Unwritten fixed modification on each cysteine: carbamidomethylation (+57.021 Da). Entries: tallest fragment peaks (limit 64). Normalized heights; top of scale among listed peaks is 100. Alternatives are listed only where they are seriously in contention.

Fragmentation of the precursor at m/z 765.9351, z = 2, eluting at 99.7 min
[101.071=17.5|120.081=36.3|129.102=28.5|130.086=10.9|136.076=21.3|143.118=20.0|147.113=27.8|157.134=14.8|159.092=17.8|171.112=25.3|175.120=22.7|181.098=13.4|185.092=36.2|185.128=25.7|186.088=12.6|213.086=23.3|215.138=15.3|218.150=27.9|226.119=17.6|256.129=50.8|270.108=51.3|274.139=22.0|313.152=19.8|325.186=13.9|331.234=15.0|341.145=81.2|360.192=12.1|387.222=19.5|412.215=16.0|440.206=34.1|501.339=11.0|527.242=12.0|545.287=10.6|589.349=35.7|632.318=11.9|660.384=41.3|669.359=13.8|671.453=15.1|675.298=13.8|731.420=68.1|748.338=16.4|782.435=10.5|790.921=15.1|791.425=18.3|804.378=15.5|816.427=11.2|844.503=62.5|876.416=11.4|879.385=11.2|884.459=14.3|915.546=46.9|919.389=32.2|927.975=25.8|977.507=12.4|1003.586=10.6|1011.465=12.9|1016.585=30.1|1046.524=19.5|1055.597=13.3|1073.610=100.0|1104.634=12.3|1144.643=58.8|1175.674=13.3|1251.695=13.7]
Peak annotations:
1073.610 y11
731.420 y7
844.503 y8
1144.643 y12
256.129 b3-H2O
915.546 y9
660.384 y6
120.081 Imm-F
185.092 b2-H2O
589.349 y5
1016.585 y10
185.128 internal-AL
175.120 y1
274.139 b3
387.222 b4
157.134 internal-AL-CO
669.359 b8-H2O
1055.597 y11-H2O
782.435 b9-H2O
Best candidate: TTALAGTALAAPAFVR
P(correct): 99%
Molecular formula: C69H115N19O20 | Monoisotopic mass: 1529.8566 Da | Error: -0.6 ppm | Intensity explained: 45% | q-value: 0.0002 | Precursor neutral mass: 1529.856 Da | Stretches of unproven order: T1-A3, P12-V15
Likely also present: DPGAVSWGGGSAGGTDHIAVGLIAK [z=3] - y1 147.113, b2 213.086, y2 218.150, b3 270.108, y3 331.234, b4 341.145, y5 501.339, b6 527.242

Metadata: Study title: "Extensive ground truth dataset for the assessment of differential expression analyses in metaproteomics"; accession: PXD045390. Peptides were produced with trypsin as the protease. MS2 spectra: HCD, acquired on Orbitrap Exploris 480.